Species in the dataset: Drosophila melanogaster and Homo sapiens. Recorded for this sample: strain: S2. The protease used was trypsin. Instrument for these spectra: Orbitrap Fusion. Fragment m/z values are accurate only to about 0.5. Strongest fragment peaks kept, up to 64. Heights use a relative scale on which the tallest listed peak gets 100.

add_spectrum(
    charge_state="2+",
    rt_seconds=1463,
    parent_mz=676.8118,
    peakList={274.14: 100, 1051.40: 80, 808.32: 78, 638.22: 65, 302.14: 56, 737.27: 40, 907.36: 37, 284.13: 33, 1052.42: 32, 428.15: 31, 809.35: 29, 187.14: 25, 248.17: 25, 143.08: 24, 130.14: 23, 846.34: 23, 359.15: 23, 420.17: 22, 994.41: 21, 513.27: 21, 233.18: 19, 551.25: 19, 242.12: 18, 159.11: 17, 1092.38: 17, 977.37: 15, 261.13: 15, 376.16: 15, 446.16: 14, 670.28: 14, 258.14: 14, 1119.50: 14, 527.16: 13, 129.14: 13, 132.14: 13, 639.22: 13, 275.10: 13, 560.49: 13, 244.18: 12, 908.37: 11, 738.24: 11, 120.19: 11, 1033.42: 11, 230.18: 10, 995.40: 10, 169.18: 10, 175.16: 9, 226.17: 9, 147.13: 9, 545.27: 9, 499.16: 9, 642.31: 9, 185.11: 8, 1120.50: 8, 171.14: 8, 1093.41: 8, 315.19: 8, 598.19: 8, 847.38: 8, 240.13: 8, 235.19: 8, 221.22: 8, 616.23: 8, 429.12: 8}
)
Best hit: DWGSVAVSMGDTK
Conf.: 99%
Mass error: +0.9 ppm | Share of listed intensity explained: 66% | Cleavages seen: 10 of 12 | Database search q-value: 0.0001 | Residues whose order the peaks leave open: D1-W2, G10-D11
Peak labels: 129.14 y1-18, 147.13 y1, 159.11 immonium W, 248.17 y2, 274.14 a2, 284.13 b2-18, 302.14 b2, 359.15 b3, 420.17 y4, 428.15 b4-18, 446.16 b4, 527.16 b5-18, 545.27 b5, 551.25 y5, 598.19 b6-18, 616.23 b6, 638.22 y6, 639.22 y6 iso1, 737.27 y7, 738.24 y7 iso1, 808.32 y8, 809.35 y8 iso1, 907.36 y9, 908.37 y9 iso1, 977.37 y10-17, 994.41 y10, 995.40 y10 iso1, 1033.42 y11-18, 1051.40 y11, 1052.42 y11 iso1